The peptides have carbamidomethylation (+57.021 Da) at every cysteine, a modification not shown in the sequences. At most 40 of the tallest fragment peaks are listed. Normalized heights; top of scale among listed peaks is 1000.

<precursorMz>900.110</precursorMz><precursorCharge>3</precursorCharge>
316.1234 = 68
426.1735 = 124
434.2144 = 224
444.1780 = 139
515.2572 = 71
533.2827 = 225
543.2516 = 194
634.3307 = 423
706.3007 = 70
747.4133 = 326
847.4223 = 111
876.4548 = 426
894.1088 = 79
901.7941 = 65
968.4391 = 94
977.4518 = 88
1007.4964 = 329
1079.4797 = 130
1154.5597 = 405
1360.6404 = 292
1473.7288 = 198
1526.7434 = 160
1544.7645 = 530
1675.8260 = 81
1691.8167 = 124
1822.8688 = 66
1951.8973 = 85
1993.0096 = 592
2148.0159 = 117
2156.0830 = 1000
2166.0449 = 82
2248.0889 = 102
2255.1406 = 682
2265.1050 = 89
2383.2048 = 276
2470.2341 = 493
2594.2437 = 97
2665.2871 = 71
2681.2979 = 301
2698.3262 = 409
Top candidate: NNSQVYGCRPLALAFMELTVMQR, very strong
Mods: only the fixed ones
Formula: C116H188N34O34S3
Theoretical neutral mass: 2697.3189 Da
Share of listed intensity explained: 90%
Backbone bonds with an ion: 15 of 22
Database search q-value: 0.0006
Source protein: Peroxisomal acyl-coenzyme A oxidase 3 (Acox3, Q9EPL9)
Position in protein: 548-570
Protein's organism: Mus musculus
Fragment annotation:
- b3+, 316.1234
- b4-H2O+, 426.1735
- y3+, 434.2144
- b4+, 444.1780
- a5+, 515.2572
- y4+, 533.2827
- b5+, 543.2516
- y5+, 634.3307
- y6+, 747.4133
- y7+, 876.4548
- precursor-H2O+++, 894.1088
- y8+, 1007.4964
- b9+, 1079.4797
- y9+, 1154.5597
- b12+, 1360.6404
- b13+, 1473.7288
- b14-H2O+, 1526.7434
- b14+, 1544.7645
- b15+, 1691.8167
- b16+, 1822.8688
- b17+, 1951.8973
- y17+, 1993.0096
- b19-H2O+, 2148.0159
- y18+, 2156.0830
- b19+, 2166.0449
- b20-NH3+, 2248.0889
- y19+, 2255.1406
- b20+, 2265.1050
- y20+, 2383.2048
- y21+, 2470.2341
- precursor+, 2698.3262

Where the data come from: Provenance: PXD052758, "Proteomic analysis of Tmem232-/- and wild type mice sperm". The origin of the sample is Mus musculus. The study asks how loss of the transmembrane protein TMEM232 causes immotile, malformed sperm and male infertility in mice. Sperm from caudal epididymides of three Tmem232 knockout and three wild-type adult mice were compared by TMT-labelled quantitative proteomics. Sample conditions: material: sperm from caudal epididymis; time: 8 weeks old; multiplexed genotypes: Tmem232 knockout and wild type. Protease for the digest: trypsin. Mass spectrometer: timsTOF Pro. Note that fragments of known charge are reported as if singly charged.